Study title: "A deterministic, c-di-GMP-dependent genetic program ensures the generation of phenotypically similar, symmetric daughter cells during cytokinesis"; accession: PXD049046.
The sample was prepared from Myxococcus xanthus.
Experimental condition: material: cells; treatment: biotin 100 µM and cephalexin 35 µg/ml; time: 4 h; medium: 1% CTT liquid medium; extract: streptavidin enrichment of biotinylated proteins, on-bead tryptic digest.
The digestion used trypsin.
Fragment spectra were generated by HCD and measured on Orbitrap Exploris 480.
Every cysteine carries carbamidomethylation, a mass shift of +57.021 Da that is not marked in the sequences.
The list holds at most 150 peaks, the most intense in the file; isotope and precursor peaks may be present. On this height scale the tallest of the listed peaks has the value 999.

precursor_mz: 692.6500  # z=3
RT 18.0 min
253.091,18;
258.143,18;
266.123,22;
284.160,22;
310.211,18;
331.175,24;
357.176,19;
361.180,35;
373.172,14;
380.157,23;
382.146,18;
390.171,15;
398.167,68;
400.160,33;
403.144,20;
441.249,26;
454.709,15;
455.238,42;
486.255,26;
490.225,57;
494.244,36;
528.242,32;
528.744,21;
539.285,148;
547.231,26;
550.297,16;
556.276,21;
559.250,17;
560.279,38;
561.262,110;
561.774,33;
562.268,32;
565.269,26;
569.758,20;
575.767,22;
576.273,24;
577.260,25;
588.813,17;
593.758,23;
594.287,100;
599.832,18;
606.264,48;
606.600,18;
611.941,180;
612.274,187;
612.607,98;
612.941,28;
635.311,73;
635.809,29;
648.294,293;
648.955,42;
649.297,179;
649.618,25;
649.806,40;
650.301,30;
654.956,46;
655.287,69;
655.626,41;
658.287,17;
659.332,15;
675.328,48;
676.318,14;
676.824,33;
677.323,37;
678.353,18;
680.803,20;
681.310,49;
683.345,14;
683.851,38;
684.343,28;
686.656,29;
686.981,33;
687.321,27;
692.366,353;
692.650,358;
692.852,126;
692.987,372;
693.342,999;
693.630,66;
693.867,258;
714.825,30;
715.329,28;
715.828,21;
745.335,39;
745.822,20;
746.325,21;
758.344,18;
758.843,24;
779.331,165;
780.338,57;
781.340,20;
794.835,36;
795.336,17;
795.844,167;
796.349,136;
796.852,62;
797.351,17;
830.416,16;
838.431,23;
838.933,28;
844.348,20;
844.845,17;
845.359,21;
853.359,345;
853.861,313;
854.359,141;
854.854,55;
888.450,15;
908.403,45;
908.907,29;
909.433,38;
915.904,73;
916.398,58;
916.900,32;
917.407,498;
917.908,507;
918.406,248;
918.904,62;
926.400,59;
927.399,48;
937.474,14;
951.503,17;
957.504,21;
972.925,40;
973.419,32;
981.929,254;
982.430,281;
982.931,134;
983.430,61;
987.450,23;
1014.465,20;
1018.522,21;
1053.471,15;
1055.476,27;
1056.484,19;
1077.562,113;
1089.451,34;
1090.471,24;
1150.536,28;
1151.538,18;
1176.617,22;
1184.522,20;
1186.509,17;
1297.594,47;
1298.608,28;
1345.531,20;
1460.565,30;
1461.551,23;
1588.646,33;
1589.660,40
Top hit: IEKDTERDYFMSAEDAR - confident, 99%
Modified residues: none | Calculated mass: 2074.9266 Da | Bonds covered: 13 of 16 | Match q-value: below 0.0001 | Protein match: ATP-dependent Clp protease proteolytic subunit 2 (clpP2, O30612) | Position in protein: 164-180 | Protein's organism: Myxococcus xanthus | Measured neutral mass: 2074.928 Da | Order not fixed by the main ion series: T5-E6, R7-D8, A16-R17
Fragment matches:
  917.908 y15^2+ 13C
  917.407 y15^2+
  692.987 parent^3+ 13C
  692.650 parent^3+
  853.359 y14^2+
  853.861 y14^2+ 13C
  648.294 y6
  982.430 y16^2+ 13C
  981.929 y16^2+
  918.406 y15^2+ 13C2
  612.274 y15^3+ 13C
  611.941 y15^3+
  649.297 y6 13C
  795.844 y13^2+
  779.331 y7
  854.359 y14^2+ 13C2
  796.349 y13^2+ 13C
  982.931 y16^2+ 13C2
  561.262 y5
  612.607 y15^3+ 13C2
  915.904 b15^2+
  655.287 y16^3+ 13C
  918.904 y15^2+ 13C3
  796.852 y13^2+ 13C2
  983.430 y16^2+ 13C3
  926.400 y8
  916.398 b15^2+ 13C
  490.225 y4
  780.338 y7 13C
  854.854 y14^2+ 13C3
  927.399 y8 13C
  1297.594 b10
  654.956 y16^3+
  908.403 y8-H2O
  655.626 y16^3+ 13C2
  972.925 y16-H2O^2+
  494.244 b8^2+
  361.180 y3
  1089.451 y9
  686.981 parent-NH3^3+
  973.419 y16-H2O^2+ 13C
  562.268 y5 13C
  916.900 b15^2+ 13C2
  714.825 b11^2+
  650.301 y6 13C2
  612.941 y15^3+ 13C3
  1298.608 b10 13C
  715.329 b11^2+ 13C
  1150.536 b9
  687.321 parent-NH3^3+ 13C
  486.255 b4
  758.843 b12^2+ 13C
  576.273 b9^2+ 13C
  575.767 b9^2+
  715.828 b11^2+ 13C2
  844.348 y14-H2O^2+
  680.803 y11^2+
  403.144 internal SAED
  781.340 y7 13C2
  758.344 b12^2+
  258.143 internal EK
  1151.538 b9 13C
  844.845 y14-H2O^2+ 13C
  797.351 y13^2+ 13C3
  390.171 y7^2+
  373.172 internal EKD